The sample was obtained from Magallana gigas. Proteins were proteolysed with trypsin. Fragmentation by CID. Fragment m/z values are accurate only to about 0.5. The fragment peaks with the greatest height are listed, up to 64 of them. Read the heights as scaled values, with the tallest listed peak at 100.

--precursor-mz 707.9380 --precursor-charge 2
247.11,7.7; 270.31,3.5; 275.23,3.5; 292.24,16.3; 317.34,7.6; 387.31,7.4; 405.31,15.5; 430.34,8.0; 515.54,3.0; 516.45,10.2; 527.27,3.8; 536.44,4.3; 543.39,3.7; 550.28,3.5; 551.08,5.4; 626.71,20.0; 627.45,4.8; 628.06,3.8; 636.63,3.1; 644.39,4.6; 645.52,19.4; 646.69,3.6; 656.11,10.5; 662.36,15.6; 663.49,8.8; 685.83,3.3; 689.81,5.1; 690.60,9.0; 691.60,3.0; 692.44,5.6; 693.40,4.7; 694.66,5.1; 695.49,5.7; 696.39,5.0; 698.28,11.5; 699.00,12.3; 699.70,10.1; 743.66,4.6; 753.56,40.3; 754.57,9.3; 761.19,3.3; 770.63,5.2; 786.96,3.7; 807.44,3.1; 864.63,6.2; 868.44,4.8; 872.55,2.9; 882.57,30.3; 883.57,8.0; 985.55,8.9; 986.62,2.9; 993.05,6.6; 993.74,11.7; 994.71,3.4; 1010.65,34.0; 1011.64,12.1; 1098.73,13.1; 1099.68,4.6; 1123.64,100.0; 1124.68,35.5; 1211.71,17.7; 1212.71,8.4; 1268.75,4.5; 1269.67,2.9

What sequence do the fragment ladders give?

The precursor is at m/z 707.9380, its charge is 2+, and its neutral mass is 1413.861 Da.

y series, read from the C-terminus, starting from water plus a proton (19.018):
y 317.34: +298.32 = a stretch that the mass alone does not identify
y 430.34: +113.00 = L/I
y 543.39: +113.05 = L/I
y 753.56: +210.17 = tentatively L/I + P, order unknown
y 882.57: +129.01 = E
y 1010.65: +128.08 = K/Q
y 1123.64: +112.99 = L/I
Delta (MH+ - last y): 291.23 = tentatively K/Q + Y, order unknown

b series (read from the N-terminus; start 1.007, a proton):
b2 292.24: +291.23 = tentatively K/Q + Y, order unknown
b3 405.31: +113.07 = L/I
b5 662.36: +257.05 = tentatively A + W, or E + K/Q, or R + T, order unknown
b7 872.55: +210.19 = tentatively L/I + P, order unknown
b8 985.55: +113.00 = L/I
b9 1098.73: +113.18 = L/I
b10 1211.71: +112.98 = L/I
b11 1268.75: +57.04 = G
(MH+ - H2O) less the final b ion: 128.11 = K/Q

Sequence with mass gaps: <291.23>L(K/Q)E<210.19>LLLG(K/Q). L stands for leucine or isoleucine, which have the same mass.

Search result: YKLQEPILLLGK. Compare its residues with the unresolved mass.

291.23 Da is YK, whose residues add up to 291.158.
210.19 Da is PI, whose residues add up to 210.137.
Calculated mass 1413.860 Da; observed 1413.861 Da.

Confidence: confident
Fragment assignments:
m/z 275.23: b2-NH3
m/z 292.24: b2
m/z 317.34: y3
m/z 387.31: b3-H2O
m/z 405.31: b3
m/z 430.34: y4
m/z 543.39: y5
m/z 626.71: y11²⁺
m/z 644.39: b5-H2O
m/z 662.36: b5
m/z 663.49: b5 13C
m/z 699.00: precursor-H2O²⁺
m/z 699.70: precursor-NH3²⁺
m/z 753.56: y7
m/z 754.57: y7 13C
m/z 864.63: y8-H2O
m/z 872.55: b7
m/z 882.57: y8
m/z 883.57: y8 13C
m/z 985.55: b8
m/z 986.62: b8 13C
m/z 1010.65: y9
m/z 1011.64: y9 13C
m/z 1098.73: b9
m/z 1099.68: b9 13C
m/z 1123.64: y10
m/z 1124.68: y10 13C
m/z 1211.71: b10
m/z 1212.71: b10 13C
m/z 1268.75: b11
m/z 1269.67: b11 13C